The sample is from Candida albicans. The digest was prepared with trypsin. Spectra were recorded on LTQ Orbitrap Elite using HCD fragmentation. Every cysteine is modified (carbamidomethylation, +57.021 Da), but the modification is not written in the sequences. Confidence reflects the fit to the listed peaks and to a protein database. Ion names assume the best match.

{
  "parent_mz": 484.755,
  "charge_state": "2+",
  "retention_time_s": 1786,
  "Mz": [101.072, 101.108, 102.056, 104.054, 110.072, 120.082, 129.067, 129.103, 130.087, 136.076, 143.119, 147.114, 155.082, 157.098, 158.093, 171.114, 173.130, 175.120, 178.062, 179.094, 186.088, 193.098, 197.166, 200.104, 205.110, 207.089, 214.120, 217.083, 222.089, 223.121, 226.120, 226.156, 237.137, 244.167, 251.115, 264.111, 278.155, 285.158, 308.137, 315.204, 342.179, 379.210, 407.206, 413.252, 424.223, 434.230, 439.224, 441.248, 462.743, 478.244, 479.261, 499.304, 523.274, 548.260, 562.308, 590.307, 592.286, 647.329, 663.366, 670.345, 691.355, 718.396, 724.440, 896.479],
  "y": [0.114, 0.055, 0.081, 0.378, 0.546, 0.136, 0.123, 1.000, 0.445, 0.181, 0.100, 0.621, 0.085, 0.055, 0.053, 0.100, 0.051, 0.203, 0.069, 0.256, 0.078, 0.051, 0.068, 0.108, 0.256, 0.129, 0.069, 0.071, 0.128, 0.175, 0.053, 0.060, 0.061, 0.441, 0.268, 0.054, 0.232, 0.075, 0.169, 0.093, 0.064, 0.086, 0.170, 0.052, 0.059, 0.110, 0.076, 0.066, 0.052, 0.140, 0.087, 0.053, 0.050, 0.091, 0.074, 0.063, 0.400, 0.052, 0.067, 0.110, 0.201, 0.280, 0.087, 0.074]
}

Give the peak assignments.
y1 (147.114), y5 (523.274), y6 (670.345), b2 (129.067), b3 (200.104), y1-H2O (129.103), y1-NH3 (130.087), a2 (101.072), imm. K (101.108), imm. F (120.082)

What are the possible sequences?
GAAVFTSSTK
ID confidence: 90%